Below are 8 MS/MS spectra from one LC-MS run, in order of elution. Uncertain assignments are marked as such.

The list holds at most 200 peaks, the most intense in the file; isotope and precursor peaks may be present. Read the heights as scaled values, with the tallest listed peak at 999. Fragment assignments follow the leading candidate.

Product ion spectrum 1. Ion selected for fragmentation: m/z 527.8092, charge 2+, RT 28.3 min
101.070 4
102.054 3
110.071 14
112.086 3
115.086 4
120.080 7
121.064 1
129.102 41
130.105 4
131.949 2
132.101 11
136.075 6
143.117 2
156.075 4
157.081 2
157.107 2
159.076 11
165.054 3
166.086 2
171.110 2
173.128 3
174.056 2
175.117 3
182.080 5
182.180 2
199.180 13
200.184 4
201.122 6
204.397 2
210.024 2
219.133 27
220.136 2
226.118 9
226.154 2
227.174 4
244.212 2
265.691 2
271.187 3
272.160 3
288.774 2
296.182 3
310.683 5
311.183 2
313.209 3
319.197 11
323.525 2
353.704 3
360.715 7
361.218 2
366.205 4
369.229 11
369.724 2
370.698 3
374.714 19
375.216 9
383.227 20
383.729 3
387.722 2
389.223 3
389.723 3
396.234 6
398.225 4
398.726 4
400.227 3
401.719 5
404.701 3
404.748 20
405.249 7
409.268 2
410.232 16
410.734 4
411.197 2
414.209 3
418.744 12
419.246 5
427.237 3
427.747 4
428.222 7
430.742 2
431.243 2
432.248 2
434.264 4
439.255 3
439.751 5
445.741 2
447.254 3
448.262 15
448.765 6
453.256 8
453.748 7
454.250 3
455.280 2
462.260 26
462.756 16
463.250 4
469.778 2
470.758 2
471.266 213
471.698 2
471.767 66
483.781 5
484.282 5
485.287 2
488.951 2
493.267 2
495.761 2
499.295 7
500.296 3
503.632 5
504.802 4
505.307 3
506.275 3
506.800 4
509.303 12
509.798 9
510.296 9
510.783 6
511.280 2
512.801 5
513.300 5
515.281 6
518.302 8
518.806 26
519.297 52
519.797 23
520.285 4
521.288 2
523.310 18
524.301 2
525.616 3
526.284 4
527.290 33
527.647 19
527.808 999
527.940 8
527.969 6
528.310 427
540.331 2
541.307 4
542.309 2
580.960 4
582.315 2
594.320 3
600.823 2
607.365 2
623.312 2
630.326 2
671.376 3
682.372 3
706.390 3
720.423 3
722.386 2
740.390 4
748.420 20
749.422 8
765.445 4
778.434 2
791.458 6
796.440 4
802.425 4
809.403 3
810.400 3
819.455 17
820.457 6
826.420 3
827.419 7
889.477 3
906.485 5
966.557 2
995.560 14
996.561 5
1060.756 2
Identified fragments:
mz,ion
527.808,parent^2+
528.310,parent^2+ isotope
519.297,parent-17^2+
219.133,y2
518.806,parent-18^2+
462.260,b9^2+
519.797,parent-17^2+ isotope
748.420,b7-17
383.227,b7^2+
374.714,b7-17^2+
523.310,b5-17
819.455,b8-17
410.232,b8-17^2+
418.744,b8^2+
319.197,b6^2+
132.101,y1
375.216,b7-17^2+ isotope
453.256,b9-18^2+
749.422,b7-17 isotope
453.748,b9-17^2+
820.457,b8-17 isotope
515.281,y5
201.122,y2-18
419.246,b8^2+ isotope
310.683,b6-17^2+
906.485,b9-17
410.734,b8-17^2+ isotope
765.445,b7
101.070,imm. Q
383.729,b7^2+ isotope
272.160,y3-18
454.250,b9-17^2+ isotope
313.209,b2
112.086,imm. R-17
296.182,b2-17
220.136,y2 isotope
540.331,b5
409.268,b3-17
311.183,b6-17^2+ isotope
Peptide call: RRLGGPQASL
Reliability: good
Not ruled out: n/a
Monoisotopic mass: 1053.6043 Da
Error: -0.5 ppm
Measured neutral mass: 1053.604 Da

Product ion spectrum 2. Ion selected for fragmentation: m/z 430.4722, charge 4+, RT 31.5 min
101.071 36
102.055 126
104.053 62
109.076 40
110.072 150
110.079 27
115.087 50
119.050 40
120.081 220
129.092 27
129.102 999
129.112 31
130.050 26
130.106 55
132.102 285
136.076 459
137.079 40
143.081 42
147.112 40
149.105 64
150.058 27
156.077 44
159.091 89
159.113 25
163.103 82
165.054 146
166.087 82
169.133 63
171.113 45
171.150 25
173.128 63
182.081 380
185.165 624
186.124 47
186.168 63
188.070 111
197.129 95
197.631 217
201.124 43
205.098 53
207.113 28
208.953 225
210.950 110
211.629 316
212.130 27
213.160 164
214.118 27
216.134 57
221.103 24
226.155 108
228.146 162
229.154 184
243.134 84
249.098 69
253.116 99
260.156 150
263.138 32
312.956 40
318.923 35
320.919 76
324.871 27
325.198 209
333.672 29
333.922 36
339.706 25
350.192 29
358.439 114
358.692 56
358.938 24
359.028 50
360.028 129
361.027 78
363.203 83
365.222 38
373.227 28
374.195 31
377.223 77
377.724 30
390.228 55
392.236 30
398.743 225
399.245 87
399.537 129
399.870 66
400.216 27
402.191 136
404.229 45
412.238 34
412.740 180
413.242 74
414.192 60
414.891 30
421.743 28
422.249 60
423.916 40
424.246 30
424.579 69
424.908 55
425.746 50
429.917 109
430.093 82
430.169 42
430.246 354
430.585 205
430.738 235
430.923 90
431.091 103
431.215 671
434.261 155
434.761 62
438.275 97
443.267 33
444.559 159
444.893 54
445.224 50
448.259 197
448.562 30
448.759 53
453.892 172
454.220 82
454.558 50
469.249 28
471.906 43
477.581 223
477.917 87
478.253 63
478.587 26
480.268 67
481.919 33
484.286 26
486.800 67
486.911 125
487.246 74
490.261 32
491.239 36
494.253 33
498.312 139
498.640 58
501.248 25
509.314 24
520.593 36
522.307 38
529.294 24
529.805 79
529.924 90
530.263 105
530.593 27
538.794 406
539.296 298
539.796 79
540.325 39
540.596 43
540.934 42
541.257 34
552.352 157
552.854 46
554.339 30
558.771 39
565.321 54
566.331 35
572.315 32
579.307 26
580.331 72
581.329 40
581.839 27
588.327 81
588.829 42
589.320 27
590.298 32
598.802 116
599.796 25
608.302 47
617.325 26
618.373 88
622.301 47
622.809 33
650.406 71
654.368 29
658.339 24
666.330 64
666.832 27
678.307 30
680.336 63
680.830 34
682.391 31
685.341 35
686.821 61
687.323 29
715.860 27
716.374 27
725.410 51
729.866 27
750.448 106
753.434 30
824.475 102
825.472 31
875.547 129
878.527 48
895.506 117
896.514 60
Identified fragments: none made
Peptide call: not identified
Measured neutral mass: 1717.860 Da

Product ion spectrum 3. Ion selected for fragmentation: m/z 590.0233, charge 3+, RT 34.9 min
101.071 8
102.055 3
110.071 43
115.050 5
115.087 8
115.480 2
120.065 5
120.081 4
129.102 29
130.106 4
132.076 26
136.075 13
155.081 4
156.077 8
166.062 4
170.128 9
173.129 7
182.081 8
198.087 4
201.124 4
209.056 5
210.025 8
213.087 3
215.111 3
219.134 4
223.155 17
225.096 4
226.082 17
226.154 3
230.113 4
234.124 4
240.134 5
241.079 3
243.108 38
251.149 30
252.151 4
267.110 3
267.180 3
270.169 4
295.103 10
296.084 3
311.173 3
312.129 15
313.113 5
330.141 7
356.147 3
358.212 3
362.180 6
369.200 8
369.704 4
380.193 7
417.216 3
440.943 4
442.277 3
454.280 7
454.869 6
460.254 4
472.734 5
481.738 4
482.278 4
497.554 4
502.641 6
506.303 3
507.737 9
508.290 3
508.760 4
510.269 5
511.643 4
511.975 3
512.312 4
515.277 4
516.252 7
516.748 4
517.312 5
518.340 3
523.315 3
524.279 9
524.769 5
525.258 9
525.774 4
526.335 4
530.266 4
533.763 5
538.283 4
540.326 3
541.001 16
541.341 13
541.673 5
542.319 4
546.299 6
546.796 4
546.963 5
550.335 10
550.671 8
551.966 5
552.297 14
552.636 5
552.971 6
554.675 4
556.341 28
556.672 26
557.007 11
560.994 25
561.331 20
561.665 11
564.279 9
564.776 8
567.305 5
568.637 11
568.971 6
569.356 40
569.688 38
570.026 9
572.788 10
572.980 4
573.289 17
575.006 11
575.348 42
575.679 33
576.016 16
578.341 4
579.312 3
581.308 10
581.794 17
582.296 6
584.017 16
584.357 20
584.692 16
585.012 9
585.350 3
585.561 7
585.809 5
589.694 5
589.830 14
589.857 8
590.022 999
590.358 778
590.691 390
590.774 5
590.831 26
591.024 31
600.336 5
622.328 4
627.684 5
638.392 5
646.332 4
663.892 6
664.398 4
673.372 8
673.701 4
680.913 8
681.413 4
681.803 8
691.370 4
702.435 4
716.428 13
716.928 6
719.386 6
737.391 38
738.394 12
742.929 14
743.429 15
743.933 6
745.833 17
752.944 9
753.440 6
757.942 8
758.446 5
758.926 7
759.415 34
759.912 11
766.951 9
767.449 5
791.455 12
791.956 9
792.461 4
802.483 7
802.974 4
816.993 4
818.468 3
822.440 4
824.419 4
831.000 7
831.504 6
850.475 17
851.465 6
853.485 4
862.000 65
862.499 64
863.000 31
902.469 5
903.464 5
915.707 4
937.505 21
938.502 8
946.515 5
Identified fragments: none made
Peptide call: unassigned
Measured neutral mass: 1767.048 Da

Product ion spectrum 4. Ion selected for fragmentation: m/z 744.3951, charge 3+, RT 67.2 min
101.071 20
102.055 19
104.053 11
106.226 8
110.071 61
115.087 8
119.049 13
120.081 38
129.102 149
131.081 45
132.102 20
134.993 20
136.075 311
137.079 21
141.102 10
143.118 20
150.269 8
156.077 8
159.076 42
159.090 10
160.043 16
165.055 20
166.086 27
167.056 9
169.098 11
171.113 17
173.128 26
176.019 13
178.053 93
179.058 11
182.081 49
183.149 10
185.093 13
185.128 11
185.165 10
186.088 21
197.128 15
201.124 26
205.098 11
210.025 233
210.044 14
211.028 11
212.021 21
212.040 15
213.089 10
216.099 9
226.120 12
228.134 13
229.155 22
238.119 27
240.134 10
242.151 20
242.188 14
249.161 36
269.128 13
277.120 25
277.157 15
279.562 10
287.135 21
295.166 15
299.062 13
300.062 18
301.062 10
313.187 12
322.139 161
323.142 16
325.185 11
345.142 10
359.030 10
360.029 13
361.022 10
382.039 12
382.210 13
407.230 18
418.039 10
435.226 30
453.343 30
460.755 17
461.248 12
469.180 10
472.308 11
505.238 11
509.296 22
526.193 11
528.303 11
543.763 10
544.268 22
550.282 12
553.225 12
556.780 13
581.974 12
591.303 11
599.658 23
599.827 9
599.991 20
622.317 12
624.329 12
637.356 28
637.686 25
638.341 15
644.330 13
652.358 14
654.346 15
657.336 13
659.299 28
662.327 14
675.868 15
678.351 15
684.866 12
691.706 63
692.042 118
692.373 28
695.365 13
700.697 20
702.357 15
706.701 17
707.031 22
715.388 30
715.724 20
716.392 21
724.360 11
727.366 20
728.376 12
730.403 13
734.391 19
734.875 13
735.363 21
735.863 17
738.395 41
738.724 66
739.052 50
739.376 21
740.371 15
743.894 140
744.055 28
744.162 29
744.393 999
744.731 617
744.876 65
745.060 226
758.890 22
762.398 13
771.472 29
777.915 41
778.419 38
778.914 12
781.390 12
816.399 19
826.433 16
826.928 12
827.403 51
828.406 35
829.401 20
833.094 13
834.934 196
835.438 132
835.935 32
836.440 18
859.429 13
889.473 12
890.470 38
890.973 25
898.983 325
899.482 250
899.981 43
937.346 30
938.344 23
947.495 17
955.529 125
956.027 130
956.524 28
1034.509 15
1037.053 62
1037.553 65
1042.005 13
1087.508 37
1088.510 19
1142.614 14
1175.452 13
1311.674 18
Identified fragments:
mz,ion
744.393,parent^3+
744.731,parent^3+ isotope
898.983,y16^2+
136.075,imm. Y
899.482,y16^2+ isotope
745.060,parent^3+ 2nd isotope
834.934,y15^2+
322.139,b3
835.438,y15^2+ isotope
956.027,y17^2+ isotope
955.529,y17^2+
692.042,y18^3+ isotope
738.724,parent-17^3+
1037.553,y18^2+ isotope
691.706,y18^3+
1037.053,y18^2+
739.052,parent-17^3+ isotope
131.081,a2
899.981,y16^2+ 2nd isotope
159.076,b2
738.395,parent-18^3+
777.915,y14^2+
890.470,y16-17^2+
778.419,y14^2+ isotope
835.935,y15^2+ 2nd isotope
435.226,b4
715.388,y19^3+
771.472,y7
956.524,y17^2+ 2nd isotope
637.356,y17^3+
692.373,y18^3+ 2nd isotope
637.686,y17^3+ isotope
890.973,y16-17^2+ isotope
137.079,imm. Y isotope
186.088,int AN
715.724,y19^3+ isotope
132.102,y1
143.118,int GL-28
102.055,imm. E
734.391,y13^2+
407.230,a4
1311.674,y12
836.440,y15^2+ 3rd isotope
460.755,b8^2+
171.113,int GL
826.433,y15-17^2+
323.142,b3 isotope
242.188,int IK
657.336,b12-18^2+
778.914,y14^2+ 2nd isotope
826.928,y15-17^2+ isotope
185.128,int AL
Peptide call: SAYIKNSRPEANEALERGLL
Reliability: good
Not ruled out: n/a
Monoisotopic mass: 2230.1706 Da
Error: -3.2 ppm
Measured neutral mass: 2230.163 Da

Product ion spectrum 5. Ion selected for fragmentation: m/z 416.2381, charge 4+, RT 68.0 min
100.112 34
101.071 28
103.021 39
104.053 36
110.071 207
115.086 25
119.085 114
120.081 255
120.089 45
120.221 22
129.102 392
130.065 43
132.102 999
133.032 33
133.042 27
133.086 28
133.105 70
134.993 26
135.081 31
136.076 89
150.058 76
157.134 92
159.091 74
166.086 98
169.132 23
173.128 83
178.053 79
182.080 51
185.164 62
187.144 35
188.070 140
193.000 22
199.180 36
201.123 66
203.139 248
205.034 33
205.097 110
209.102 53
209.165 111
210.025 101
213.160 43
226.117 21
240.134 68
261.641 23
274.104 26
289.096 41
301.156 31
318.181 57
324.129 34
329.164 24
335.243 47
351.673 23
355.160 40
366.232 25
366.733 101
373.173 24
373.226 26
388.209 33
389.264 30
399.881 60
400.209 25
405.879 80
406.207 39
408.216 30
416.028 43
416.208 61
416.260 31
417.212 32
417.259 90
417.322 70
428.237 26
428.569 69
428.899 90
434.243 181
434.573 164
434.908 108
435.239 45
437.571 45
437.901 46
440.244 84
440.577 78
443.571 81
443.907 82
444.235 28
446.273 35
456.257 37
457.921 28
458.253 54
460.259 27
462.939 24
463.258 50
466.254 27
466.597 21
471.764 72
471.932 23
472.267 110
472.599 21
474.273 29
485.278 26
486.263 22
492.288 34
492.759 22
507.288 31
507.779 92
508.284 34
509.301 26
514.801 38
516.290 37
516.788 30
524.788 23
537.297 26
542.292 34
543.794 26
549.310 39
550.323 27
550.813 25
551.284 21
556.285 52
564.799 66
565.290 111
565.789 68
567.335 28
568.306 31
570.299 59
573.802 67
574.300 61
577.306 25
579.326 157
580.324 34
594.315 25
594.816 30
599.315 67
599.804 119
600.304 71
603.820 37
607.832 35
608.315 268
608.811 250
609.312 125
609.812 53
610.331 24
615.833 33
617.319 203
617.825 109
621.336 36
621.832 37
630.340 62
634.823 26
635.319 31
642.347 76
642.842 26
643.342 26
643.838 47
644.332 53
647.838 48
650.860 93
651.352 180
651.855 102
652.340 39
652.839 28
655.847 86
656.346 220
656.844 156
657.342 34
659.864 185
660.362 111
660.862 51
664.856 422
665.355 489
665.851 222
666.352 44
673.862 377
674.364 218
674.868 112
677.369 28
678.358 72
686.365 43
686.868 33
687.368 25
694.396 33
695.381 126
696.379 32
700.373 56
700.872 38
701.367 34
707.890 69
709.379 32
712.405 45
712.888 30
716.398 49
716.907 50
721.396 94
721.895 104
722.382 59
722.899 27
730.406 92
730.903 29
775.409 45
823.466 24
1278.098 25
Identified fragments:
mz,ion
132.102,y1
665.355,b12-17^2+
664.856,b12-18^2+
673.862,b12^2+
608.315,b11-18^2+
608.811,b11-18^2+ isotope
203.139,y2
665.851,b12-17^2+ isotope
674.364,b12^2+ isotope
110.071,imm. H
617.319,b11^2+
695.381,b6
609.312,b11-18^2+ 2nd isotope
674.868,b12^2+ 2nd isotope
565.290,b10-17^2+
617.825,b11^2+ isotope
721.895,b13-17^2+
721.396,b13-18^2+
507.779,b9-17^2+
730.406,b13^2+
173.128,int SI-28
471.764,b8-18^2+
678.358,b6-17
565.789,b10-17^2+ isotope
573.802,b10^2+
564.799,b10-18^2+
201.123,int SI
574.300,b10^2+ isotope
209.102,int HA
609.812,b11-18^2+ 3rd isotope
666.352,b12-17^2+ 2nd isotope
549.310,b5-17
516.290,b9^2+
508.284,int LEKH
324.129,int HAD
696.379,b6 isotope
507.288,b9-18^2+
516.788,b9^2+ isotope
730.903,b13^2+ isotope
677.369,b6-18
101.071,a1
274.104,int ADS
226.117,b2
Peptide call: QPRALEKHADSILAL
Reliability: good
Not ruled out: n/a
Monoisotopic mass: 1660.9261 Da
Error: -1.7 ppm
Measured neutral mass: 1660.923 Da

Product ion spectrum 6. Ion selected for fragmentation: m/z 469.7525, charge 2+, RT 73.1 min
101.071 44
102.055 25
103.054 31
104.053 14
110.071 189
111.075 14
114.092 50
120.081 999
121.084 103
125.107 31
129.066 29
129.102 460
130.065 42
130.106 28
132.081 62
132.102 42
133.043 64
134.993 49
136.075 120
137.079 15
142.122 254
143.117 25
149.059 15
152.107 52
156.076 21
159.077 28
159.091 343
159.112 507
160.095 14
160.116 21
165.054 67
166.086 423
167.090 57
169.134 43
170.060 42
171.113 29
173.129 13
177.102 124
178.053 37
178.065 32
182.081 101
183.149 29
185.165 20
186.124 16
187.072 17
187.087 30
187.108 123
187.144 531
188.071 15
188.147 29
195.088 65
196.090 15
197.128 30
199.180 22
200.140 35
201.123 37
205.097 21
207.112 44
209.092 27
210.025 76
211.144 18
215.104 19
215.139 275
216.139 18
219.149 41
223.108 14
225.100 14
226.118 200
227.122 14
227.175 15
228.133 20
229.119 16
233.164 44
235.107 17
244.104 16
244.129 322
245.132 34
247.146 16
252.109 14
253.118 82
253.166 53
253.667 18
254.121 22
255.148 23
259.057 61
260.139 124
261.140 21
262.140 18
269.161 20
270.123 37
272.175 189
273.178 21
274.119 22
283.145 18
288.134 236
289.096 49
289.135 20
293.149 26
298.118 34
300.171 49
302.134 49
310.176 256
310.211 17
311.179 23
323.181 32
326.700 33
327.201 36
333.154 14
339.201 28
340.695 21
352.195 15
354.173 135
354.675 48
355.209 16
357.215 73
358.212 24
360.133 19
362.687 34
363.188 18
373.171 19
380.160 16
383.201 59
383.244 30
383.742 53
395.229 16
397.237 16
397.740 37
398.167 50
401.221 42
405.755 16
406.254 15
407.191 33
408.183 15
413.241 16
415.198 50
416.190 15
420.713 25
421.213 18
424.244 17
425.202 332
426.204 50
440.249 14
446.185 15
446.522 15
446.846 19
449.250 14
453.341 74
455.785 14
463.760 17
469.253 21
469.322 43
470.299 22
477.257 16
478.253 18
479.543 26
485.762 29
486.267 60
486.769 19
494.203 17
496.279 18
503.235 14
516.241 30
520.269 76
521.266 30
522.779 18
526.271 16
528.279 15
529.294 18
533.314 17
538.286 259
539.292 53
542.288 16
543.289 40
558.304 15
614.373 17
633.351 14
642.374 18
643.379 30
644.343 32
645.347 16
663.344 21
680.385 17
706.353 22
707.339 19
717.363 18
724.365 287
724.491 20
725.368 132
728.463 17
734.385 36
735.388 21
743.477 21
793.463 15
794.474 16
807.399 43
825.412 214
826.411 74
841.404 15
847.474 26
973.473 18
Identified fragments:
mz,ion
187.144,a2
159.091,imm. W
425.202,y3
724.365,y5
215.139,b2
538.286,y4
310.176,y2
825.412,y6
354.173,y5-17^2+
725.368,y5 isotope
136.075,imm. Y
182.081,y1
826.411,y6 isotope
357.215,int IDK
539.292,y4 isotope
415.198,int WID
426.204,y3 isotope
354.675,y5-17^2+ isotope
807.399,y6-18
401.221,b3
543.289,int WIDK
362.687,y5^2+
407.191,y3-18
516.241,int TWID
197.128,b2-18
188.147,a2 isotope
293.149,y2-17
311.179,y2 isotope
706.353,y5-18
707.339,y5-17
363.188,y5^2+ isotope
137.079,imm. Y isotope
160.095,imm. W isotope
Peptide call: ITWIDKY
Reliability: firm
Not ruled out: n/a
Monoisotopic mass: 937.4909 Da
Error: -0.5 ppm
Measured neutral mass: 937.490 Da

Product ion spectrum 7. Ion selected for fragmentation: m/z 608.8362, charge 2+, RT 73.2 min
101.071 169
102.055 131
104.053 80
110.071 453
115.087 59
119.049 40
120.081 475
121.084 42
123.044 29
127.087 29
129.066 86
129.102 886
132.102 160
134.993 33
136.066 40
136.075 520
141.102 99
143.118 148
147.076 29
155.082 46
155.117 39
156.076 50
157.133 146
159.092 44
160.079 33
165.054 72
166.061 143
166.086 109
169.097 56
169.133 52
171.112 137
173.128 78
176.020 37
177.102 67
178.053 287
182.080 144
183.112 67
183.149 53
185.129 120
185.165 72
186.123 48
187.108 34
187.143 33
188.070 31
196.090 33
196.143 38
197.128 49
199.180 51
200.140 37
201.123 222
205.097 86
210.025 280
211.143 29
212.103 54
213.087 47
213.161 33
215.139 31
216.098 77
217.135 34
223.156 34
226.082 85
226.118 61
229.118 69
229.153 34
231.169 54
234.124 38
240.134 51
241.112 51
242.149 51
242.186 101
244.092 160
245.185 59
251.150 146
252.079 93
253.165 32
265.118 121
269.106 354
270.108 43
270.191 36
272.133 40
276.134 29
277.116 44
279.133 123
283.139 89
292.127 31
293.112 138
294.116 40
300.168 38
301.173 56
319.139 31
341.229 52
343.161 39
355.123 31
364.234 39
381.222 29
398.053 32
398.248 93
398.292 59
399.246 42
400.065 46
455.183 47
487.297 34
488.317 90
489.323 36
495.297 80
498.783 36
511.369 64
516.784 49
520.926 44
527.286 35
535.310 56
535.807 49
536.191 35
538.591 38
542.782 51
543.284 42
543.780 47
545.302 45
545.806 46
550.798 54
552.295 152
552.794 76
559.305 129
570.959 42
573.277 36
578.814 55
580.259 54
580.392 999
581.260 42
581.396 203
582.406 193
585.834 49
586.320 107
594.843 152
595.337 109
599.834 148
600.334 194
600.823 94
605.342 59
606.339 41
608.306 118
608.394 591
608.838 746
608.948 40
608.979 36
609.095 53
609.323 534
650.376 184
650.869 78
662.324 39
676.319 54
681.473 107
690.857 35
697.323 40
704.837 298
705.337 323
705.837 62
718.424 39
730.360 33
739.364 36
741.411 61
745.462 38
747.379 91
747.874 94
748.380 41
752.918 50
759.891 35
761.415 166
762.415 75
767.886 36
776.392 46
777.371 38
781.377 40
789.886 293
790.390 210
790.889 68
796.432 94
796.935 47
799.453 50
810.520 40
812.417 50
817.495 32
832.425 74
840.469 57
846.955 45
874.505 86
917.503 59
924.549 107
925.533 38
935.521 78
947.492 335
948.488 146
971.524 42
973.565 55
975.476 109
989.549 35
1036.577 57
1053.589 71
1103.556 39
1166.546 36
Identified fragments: none made
Peptide call: no reliable match
Measured neutral mass: 1215.658 Da

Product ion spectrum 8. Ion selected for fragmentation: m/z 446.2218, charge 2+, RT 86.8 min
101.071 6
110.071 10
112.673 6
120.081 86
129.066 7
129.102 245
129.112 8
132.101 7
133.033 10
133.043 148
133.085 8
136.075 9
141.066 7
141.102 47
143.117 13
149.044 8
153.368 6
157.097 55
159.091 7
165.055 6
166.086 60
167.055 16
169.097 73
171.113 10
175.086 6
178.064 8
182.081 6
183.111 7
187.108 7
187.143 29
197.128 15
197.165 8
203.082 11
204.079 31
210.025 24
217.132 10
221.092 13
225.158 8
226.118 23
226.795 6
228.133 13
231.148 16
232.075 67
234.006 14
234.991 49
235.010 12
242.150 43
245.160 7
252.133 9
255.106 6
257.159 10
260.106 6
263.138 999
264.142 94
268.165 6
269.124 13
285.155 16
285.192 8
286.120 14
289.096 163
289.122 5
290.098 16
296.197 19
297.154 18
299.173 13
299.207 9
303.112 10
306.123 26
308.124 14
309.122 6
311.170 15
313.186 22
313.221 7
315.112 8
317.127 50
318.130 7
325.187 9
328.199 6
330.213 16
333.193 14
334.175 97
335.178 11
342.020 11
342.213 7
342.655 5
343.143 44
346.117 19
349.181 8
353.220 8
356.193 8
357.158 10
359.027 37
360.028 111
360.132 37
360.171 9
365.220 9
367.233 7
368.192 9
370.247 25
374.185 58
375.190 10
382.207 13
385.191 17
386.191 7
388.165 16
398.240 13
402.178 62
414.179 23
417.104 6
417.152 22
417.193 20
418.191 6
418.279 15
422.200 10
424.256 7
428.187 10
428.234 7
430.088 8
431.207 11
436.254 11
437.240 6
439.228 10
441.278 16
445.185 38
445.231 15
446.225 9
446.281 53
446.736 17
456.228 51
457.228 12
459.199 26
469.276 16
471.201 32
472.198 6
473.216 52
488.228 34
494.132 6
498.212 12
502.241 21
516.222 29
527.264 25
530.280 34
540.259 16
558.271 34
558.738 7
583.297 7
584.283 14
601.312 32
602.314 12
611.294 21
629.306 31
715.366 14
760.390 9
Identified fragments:
mz,ion
263.138,y2
129.102,a2
289.096,int C(cam)AG
133.043,imm. C(cam)
334.175,y3
264.142,y2 isotope
120.081,imm. F
169.097,int AP
232.075,int C(cam)A
402.178,int C(cam)AGI
166.086,y1
157.097,b2
317.127,b3
141.102,int AP-28
242.150,int AGI
558.271,b6
601.312,a7
629.306,b7
204.079,int C(cam)A-28
313.186,int AGIA
611.294,b7-18
290.098,int C(cam)AG isotope
540.259,b6-18
388.165,b4
143.117,int GI-28
602.314,a7 isotope
335.178,y3 isotope
171.113,int GI
360.171,a4
446.225,parent^2+
318.130,b3 isotope
129.066,int AG
101.071,int AG-28
260.106,int VC(cam)
Peptide call: GVC(cam)AGIAPF
Reliability: good
Not ruled out: n/a
Monoisotopic mass: 890.4320 Da
Error: -3.3 ppm
Measured neutral mass: 890.429 Da

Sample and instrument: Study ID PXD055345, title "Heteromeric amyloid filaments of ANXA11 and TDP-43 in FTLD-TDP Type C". Species: Homo sapiens. The sample: material: prefrontal cortex, sarkosyl-insoluble filament extract; clinical group: FTLD-TDP type C; extract: sarkosyl-insoluble, chymotrypsin digest; fraction: 4. The proteins underwent chymotrypsin digestion. Which instrument and fragmentation? Q Exactive Plus and HCD.